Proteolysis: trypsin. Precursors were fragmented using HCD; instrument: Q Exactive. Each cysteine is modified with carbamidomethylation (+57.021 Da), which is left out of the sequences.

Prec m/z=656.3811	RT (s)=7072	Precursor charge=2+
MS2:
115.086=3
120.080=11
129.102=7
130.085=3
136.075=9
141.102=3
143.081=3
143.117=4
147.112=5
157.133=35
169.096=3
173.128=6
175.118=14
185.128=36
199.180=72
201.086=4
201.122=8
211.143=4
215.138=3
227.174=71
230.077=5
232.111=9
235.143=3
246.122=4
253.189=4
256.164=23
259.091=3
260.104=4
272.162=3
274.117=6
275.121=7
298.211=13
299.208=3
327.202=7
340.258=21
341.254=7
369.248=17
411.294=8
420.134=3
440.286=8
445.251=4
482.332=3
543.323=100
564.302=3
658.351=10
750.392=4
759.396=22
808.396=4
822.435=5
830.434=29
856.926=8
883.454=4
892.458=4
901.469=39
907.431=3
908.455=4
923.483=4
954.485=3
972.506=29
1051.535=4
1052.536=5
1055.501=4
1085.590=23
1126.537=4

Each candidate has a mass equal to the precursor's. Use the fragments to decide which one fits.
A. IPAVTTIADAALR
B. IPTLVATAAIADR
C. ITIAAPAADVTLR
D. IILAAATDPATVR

Best fit: D

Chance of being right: 0.90
Assignments: 543.323 y5 | 199.180 a2 | 227.174 b2 | 901.469 y9 | 185.128 int(LA) | 157.133 int(LA-CO) | 972.506 y10 | 830.434 y8 | 1085.590 y11 | 256.164 int(LAA) | 759.396 y7 | 340.258 b3 | 369.248 int(ILAA) | 175.118 y1 | 298.211 int(ILA) | 658.351 y6 | 411.294 b4 | 201.122 int(TV) | 327.202 int(LAAA) | 173.128 int(TV-CO) | 883.454 y9-H2O | 169.096 int(PA) | 482.332 b5 | 141.102 int(PA-CO) | 143.081 int(AA) | 115.086 int(AA-CO) | 272.162 int(ATV)